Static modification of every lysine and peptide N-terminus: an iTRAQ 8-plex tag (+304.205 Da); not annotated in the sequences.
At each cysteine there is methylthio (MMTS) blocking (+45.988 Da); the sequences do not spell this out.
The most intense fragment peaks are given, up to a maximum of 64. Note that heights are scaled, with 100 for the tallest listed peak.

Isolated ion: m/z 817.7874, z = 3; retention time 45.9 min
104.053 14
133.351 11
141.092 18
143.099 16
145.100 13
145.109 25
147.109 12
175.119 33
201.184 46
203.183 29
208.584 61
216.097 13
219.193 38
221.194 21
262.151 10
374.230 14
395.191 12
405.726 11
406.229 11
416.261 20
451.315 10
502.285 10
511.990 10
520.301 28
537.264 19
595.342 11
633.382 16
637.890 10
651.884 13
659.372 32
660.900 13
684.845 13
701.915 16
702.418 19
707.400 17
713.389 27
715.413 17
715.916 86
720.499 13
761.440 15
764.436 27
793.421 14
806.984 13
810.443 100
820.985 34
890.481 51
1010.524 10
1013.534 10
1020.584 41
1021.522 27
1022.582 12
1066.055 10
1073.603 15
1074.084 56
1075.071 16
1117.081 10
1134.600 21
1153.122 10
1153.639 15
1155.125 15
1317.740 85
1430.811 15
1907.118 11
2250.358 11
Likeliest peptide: SQLQEMIPEQQDRLK (secure)
Modifications: only the fixed ones; Formula: C91[13C]14H179N29[15N]2O33S; Precursor mass error: -0.4 ppm; Explained intensity: 30%; Backbone bonds with an ion: 8 of 14
Peak identities:
104.053 14 Imm-M
133.351 11 unknown
141.092 18 unknown
143.099 16 unknown
145.100 13 unknown
145.109 25 unknown
147.109 12 unknown
175.119 33 unknown
201.184 46 unknown
203.183 29 unknown
208.584 61 unknown
216.097 13 unknown
219.193 38 unknown
221.194 21 unknown
262.151 10 unknown
374.230 14 unknown
395.191 12 unknown
405.726 11 unknown
406.229 11 unknown
416.261 20 unknown
451.315 10 y1
502.285 10 b2-H2O
511.990 10 unknown
520.301 28 b2
537.264 19 unknown
595.342 11 unknown
633.382 16 b3
637.890 10 unknown
651.884 13 unknown
659.372 32 y8^2
660.900 13 unknown
684.845 13 unknown
701.915 16 unknown
702.418 19 unknown
707.400 17 y9-NH3^2
713.389 27 unknown
715.413 17 unknown
715.916 86 y9^2
720.499 13 y3
761.440 15 b4
764.436 27 unknown
793.421 14 unknown
806.984 13 unknown
810.443 100 unknown
820.985 34 unknown
890.481 51 b5
1010.524 10 unknown
1013.534 10 unknown
1020.584 41 unknown
1021.522 27 b6
1022.582 12 unknown
1066.055 10 unknown
1073.603 15 unknown
1074.084 56 unknown
1075.071 16 unknown
1117.081 10 unknown
1134.600 21 b7
1153.122 10 unknown
1153.639 15 unknown
1155.125 15 unknown
1317.740 85 y8
1430.811 15 y9
1907.118 11 unknown
2250.358 11 unknown

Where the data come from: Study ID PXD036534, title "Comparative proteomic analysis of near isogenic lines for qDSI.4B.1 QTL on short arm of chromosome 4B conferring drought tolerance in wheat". Derived from Triticum aestivum. Experimental condition: strain: near-isogenic line pair qDSI.4B.1-8; material: flag leaf; time: 7 days after anthesis; fraction: 8. Cleaved with trypsin. Which instrument? Q Exactive HF.